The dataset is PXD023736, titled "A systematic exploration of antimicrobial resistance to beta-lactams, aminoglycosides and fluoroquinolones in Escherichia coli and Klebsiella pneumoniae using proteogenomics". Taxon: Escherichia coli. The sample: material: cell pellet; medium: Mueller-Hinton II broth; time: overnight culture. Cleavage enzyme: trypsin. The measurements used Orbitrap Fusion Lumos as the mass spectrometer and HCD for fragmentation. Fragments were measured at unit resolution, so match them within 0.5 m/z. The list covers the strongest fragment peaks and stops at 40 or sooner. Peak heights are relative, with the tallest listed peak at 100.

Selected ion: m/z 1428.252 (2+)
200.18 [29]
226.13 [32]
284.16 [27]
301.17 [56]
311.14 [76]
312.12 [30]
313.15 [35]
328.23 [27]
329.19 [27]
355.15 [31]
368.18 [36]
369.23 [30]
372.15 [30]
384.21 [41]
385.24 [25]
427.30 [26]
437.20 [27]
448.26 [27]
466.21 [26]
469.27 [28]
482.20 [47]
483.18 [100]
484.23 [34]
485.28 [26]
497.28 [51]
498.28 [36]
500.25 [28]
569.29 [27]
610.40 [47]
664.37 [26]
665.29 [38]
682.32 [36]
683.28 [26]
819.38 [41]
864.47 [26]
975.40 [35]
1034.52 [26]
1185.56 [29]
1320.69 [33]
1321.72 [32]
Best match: QAQGDISIPQSALIIGGGDVAMDVASTLK - high
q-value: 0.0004
Taxon: Escherichia coli
Residues the ladder does not order: Q1-A2, G4-D5, I6-I15, G16-D19, V20-A21, M22-A25, S26-K29
Ion assignments:
448.26,y4
864.47,y8
1034.52,y10
1320.69,y14
200.18,b2
328.23,b3
500.25,b5
311.14,b3-NH3
368.18,b4-NH3
482.20,b5-H2O
483.18,b5-NH3
682.32,b7-H2O
484.23,b5-NH3 isotope
1321.72,y14 isotope